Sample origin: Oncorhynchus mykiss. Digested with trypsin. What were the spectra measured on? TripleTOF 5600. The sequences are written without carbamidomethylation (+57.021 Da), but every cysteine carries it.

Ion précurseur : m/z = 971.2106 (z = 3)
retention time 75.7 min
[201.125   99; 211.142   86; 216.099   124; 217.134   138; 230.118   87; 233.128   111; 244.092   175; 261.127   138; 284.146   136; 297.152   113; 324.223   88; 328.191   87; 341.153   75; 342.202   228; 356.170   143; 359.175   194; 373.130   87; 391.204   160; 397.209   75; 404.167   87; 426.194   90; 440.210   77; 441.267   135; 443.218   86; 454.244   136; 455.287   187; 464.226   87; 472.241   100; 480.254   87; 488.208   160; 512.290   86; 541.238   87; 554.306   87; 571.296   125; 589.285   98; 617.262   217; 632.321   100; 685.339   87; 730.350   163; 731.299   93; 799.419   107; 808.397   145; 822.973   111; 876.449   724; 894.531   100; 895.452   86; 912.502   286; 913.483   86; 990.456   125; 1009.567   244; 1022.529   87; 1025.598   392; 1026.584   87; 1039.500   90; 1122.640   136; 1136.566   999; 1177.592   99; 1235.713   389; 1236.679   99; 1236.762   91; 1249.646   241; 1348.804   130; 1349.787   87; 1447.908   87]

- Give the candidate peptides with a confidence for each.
  LIDLVDKDLPLIVNTLPYPFNEEIK (confidence 99%)

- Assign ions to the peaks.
  632.321 = y5 | 876.449 = y7 | 1039.500 = y8 | 1136.566 = y9 | 1249.646 = y10 | 342.202 = b3 | 455.287 = b4 | 912.502 = b8 | 1025.598 = b9 | 1122.640 = b10 | 1235.713 = b11 | 1348.804 = b12 | 822.973 = b15-H2O++ | 1009.567 = b18-H2O++ | 211.142 = internal-LP | 216.099 = internal-NT | 244.092 = internal-NE | 472.241 = internal-DKDL